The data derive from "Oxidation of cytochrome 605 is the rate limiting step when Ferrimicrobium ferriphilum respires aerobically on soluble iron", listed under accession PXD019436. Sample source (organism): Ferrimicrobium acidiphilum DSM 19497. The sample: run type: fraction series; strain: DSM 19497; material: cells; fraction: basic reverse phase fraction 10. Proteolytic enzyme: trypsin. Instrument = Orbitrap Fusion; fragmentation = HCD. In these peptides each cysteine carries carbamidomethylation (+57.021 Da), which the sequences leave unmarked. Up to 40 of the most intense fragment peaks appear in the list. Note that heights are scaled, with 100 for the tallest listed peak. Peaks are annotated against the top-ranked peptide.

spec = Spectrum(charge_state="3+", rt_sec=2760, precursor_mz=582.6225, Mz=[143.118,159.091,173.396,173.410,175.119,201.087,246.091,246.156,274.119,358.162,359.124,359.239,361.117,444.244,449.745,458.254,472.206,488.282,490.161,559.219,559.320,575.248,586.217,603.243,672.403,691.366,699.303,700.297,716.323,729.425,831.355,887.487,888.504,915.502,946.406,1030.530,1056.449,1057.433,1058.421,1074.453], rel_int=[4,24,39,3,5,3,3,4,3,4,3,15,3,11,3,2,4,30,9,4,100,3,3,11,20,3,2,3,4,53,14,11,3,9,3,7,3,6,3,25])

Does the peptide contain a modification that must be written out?
No reportable modification.

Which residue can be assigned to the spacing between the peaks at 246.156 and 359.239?
Peak-to-peak difference 113.083; matches leucine or isoleucine (L/I), residue mass 113.084.

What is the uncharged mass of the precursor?
Using (m/z − 1.00728) × 3, the mass is 1744.846 Da.

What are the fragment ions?
159.091 (W immonium), 175.119 (y1), 201.087 (AE internal), 246.091 (b2), 246.156 (y2), 358.162 (DEI internal), 359.239 (y3), 361.117 (b3), 449.745 (y8-NH3++), 458.254 (y8++), 472.206 (NDEI internal), 488.282 (y4), 490.161 (b4), 559.320 (y5), 575.248 (a5), 586.217 (b5-NH3), 603.243 (b5), 672.403 (y6), 699.303 (b6-NH3), 716.323 (b6), 729.425 (y7), 831.355 (b7), 915.502 (y8), 1030.530 (y9), 1056.449 (b9-H2O), 1057.433 (b9-NH3), 1074.453 (b9)

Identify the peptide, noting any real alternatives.
MNDEILDWGIAELAR, probability 99%